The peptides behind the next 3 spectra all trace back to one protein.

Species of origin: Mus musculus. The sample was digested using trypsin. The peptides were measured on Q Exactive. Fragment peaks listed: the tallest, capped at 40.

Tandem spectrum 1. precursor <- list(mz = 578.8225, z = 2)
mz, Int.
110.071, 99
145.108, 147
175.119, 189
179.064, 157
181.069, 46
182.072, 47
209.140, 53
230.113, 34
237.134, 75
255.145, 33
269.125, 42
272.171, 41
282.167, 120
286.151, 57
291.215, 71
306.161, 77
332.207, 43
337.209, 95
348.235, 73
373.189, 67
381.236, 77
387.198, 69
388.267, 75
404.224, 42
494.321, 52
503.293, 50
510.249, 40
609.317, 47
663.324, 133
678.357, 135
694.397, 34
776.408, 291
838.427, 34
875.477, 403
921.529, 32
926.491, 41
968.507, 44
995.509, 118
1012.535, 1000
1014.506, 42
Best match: [+144.1021]-HVLC[+57.0215]VTQR
ID confidence: high
Ion assignments: Imm-H at 110.07, tag ion at 145.11, y1 at 175.12, b1 at 282.17, y2-NH3 at 286.15, internal VLC[+57.0215] at 373.19, b2 at 381.24, y3-NH3 at 387.20, y3 at 404.22, b3 at 494.32, y4 at 503.29, y5 at 663.32, y6 at 776.41, y7 at 875.48

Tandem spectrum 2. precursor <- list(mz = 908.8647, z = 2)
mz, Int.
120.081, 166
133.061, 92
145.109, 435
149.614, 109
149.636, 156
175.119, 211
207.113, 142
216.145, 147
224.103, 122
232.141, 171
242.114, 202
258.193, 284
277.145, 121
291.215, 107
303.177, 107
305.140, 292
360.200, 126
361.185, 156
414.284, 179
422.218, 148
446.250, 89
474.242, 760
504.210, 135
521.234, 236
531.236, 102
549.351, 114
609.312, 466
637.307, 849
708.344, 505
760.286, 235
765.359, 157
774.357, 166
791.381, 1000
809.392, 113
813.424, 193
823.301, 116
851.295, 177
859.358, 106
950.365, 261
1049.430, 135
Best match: [+144.1021]-C[+57.0215]PEC[+57.0215]C[+57.0215]VVC[+57.0215]SPGSFN
ID confidence: high
Ion assignments: Imm-F at 120.08, y1 at 133.06, tag ion at 145.11, a1 at 277.15, b1 at 305.14, y5-NH3 at 504.21, y5 at 521.23, b3 at 531.24, a5 at 823.30, b5 at 851.30, b6 at 950.37, b7 at 1049.43

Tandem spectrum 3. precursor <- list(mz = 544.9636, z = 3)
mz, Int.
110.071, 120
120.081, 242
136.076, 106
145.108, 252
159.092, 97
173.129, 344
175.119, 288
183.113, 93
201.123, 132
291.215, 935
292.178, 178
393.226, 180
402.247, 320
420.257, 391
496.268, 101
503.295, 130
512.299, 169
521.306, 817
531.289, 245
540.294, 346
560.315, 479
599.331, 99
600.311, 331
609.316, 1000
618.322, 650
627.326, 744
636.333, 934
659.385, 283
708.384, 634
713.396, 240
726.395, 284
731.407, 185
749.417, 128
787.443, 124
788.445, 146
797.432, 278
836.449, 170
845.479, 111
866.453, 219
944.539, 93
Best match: [+144.1021]-FTFSVASIDTEK[+144.1021]
ID confidence: high
Ion assignments: Imm-F at 120.08, tag ion at 145.11, internal SI-CO at 173.13, internal SI-H2O at 183.11, internal SI at 201.12, y1 at 291.22, b1 at 292.18, b2 at 393.23, y2-H2O at 402.25, y2 at 420.26, y3-H2O at 503.30, a3 at 512.30, y3 at 521.31, b3 at 540.29, a4 at 599.33, b4-H2O at 609.32, y4-H2O at 618.32, b4 at 627.33, y4 at 636.33, b5-H2O at 708.38, b5 at 726.40, y5-H2O at 731.41, y5 at 749.42, b6 at 797.43, y6 at 836.45, b7-H2O at 866.45

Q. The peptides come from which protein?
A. Zona pellucida-binding protein 1 (Zpbp, Q62522).

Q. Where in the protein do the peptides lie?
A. HVLCVTQR (82-89), FTFSVASIDTEK (231-242), CPECCVVCSPGSFN (315-328).

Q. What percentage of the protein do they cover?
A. Covered: 34 of 350 residues = 10%.